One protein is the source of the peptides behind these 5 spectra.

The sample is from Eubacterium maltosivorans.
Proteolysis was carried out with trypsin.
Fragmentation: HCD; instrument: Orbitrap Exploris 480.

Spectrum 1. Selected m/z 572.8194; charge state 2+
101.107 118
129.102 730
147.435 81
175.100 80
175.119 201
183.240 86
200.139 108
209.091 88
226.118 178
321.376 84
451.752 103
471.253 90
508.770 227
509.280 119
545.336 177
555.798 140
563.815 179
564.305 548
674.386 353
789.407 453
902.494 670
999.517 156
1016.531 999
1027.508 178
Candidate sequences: {"KNLDELKER": "secure, 99%"}
Ion assignments:
175.119 → y1
545.336 → y4
674.386 → y5
789.407 → y6
902.494 → y7
451.752 → y7 2+
1016.531 → y8
508.770 → y8 2+
471.253 → b4
999.517 → y8-NH3
226.118 → b2-NH3
101.107 → a1
563.815 → p-H2O 2+
564.305 → p-NH3 2+

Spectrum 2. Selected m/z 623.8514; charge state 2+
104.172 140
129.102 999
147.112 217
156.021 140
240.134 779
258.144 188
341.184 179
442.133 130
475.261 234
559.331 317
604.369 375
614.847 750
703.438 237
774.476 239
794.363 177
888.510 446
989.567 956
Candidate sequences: {"EKTNAVTDKLK": "secure, 99%"}
Ion assignments:
147.112 → y1
604.369 → y5
703.438 → y6
774.476 → y7
888.510 → y8
989.567 → y9
559.331 → y10 2+
258.144 → b2
129.102 → y1-H2O
240.134 → b2-H2O
341.184 → b3-H2O
614.847 → p-H2O 2+

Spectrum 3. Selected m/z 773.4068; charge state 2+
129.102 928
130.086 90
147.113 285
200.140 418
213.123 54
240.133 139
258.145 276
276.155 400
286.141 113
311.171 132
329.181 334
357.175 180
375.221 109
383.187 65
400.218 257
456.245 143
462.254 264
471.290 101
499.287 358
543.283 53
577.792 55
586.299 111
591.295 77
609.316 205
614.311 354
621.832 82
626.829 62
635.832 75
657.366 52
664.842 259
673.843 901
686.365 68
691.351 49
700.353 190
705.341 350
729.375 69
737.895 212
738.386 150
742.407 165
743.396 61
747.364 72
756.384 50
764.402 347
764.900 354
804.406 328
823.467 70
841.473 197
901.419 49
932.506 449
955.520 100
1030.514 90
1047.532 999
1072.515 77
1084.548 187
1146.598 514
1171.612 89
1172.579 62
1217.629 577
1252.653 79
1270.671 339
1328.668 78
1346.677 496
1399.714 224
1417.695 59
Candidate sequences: {"AKEAVDKVNESVEK": "secure, 99%"}
Ion assignments:
147.113 → y1
276.155 → y2
375.221 → y3
462.254 → y4
591.295 → y5
705.341 → y6
804.406 → y7
932.506 → y8
1047.532 → y9
1146.598 → y10
1217.629 → y11
609.316 → y11 2+
1346.677 → y12
673.843 → y12 2+
737.895 → y13 2+
200.140 → b2
329.181 → b3
400.218 → b4
499.287 → b5
614.311 → b6
742.407 → b7
841.473 → b8
955.520 → b9
1084.548 → b10
1171.612 → b11
586.299 → b11 2+
1270.671 → b12
635.832 → b12 2+
1399.714 → b13
700.353 → b13 2+
129.102 → y1-H2O
130.086 → y1-NH3
258.145 → y2-H2O
1030.514 → y9-NH3
1328.668 → y12-H2O
664.842 → y12-H2O 2+
729.375 → y13-NH3 2+
311.171 → b3-H2O
383.187 → b4-NH3
823.467 → b8-H2O
577.792 → b11-NH3 2+
1252.653 → b12-H2O
626.829 → b12-H2O 2+
691.351 → b13-H2O 2+
471.290 → a5
764.402 → p-H2O 2+
764.900 → p-NH3 2+
286.141 → int(AVD)

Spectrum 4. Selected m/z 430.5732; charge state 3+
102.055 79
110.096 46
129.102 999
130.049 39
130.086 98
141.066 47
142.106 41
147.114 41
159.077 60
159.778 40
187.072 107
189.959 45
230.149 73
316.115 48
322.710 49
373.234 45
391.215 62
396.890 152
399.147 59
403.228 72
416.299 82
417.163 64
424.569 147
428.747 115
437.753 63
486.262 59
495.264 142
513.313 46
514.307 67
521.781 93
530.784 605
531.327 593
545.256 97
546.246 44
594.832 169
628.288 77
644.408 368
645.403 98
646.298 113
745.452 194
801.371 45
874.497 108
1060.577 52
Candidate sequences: {"TKADETIDRLK": "secure, 99%"}
Ion assignments:
147.114 → y1
416.299 → y3
531.327 → y4
644.408 → y5
322.710 → y5 2+
745.452 → y6
373.234 → y6 2+
874.497 → y7
437.753 → y7 2+
495.264 → y8 2+
1060.577 → y9
530.784 → y9 2+
594.832 → y10 2+
396.890 → y10 3+
230.149 → b2
545.256 → b5
646.298 → b6
129.102 → y1-H2O
130.086 → y1-NH3
513.313 → y4-H2O
514.307 → y4-NH3
428.747 → y7-H2O 2+
486.262 → y8-H2O 2+
521.781 → y9-H2O 2+
628.288 → b6-H2O
424.569 → p-H2O 3+
159.077 → int(AD-CO)
187.072 → int(AD)
316.115 → int(ADE)
417.163 → int(ADET)
102.055 → immonium E

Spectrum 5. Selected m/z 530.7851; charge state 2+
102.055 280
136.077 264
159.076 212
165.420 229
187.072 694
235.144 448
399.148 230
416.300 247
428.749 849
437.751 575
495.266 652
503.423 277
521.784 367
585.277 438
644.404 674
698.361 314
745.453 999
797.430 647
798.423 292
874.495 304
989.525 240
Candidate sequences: {"ADETIDRLK": "secure, 99%"}
Ion assignments:
416.300 → y3
644.404 → y5
745.453 → y6
874.495 → y7
437.751 → y7 2+
989.525 → y8
495.266 → y8 2+
187.072 → b2
428.749 → y7-H2O 2+
399.148 → b4-H2O
159.076 → a2
521.784 → p-H2O 2+
102.055 → immonium E

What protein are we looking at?
YtxH domain-containing protein (CPZ25_000155, A0A4P9C3B5).

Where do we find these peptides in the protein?
KNLDELKER (2-10), AKEAVDKVNESVEK (22-35), TKADETIDRLK (82-92), ADETIDRLK (84-92), EKTNAVTDKLK (104-114).

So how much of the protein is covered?
38% (45 of 119 residues).